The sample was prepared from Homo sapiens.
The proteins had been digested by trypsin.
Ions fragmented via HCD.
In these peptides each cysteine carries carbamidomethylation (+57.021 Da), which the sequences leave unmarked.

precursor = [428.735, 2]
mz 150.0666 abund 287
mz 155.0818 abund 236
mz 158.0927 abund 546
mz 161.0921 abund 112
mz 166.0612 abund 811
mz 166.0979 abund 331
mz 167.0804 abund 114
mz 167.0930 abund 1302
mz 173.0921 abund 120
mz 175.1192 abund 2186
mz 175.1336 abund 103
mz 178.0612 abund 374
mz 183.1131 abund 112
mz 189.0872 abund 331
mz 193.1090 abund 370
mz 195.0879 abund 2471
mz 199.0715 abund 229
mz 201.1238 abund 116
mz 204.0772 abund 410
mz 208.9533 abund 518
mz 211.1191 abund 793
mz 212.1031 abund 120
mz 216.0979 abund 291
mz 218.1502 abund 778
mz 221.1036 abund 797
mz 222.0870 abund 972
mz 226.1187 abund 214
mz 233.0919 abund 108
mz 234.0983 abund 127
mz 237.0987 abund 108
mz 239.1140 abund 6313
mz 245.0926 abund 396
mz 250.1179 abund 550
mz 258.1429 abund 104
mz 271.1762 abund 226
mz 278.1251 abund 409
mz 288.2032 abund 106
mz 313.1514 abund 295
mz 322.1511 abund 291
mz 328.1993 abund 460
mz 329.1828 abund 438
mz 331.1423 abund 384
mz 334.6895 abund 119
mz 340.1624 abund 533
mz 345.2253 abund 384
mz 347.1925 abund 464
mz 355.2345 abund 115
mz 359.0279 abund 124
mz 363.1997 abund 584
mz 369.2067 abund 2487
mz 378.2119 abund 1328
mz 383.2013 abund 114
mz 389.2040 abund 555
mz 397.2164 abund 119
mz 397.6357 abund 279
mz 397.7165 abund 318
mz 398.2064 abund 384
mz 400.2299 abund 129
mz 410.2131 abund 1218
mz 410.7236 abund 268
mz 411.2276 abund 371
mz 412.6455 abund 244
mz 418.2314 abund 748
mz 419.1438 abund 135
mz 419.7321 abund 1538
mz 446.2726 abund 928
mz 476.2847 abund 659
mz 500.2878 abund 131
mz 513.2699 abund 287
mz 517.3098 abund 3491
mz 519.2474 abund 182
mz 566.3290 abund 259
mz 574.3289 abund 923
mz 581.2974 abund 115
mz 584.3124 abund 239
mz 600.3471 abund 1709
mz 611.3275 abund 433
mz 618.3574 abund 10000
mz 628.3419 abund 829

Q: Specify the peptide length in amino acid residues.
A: Its length is 8 residues.

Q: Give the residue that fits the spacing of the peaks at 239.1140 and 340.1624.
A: The gap equals 101.0484 and corresponds to threonine (T), which has a residue mass of 101.0477.

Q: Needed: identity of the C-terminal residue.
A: R, that is, arginine.

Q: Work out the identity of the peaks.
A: y_1 = 175.1192, y_2 = 288.2032, y_3 = 345.2253, y_4 = 446.2726, y_5 = 517.3098, y_6 = 618.3574, y_7^2+ = 378.2119, b_2 = 239.1140, b_3 = 340.1624, y_1-17 = 158.0927, y_2-17 = 271.1762, y_3-17 = 328.1993, y_5-17 = 500.2878, y_6-18 = 600.3471, y_7-18^2+ = 369.2067, b_2-18 = 221.1036, b_3-18 = 322.1511, a_2 = 211.1191, parent-18^2+ = 419.7321, int TA-18 = 155.0818, int TA = 173.0921

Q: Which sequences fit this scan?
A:
#1 THTATGIR | confident

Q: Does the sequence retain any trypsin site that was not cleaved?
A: Zero.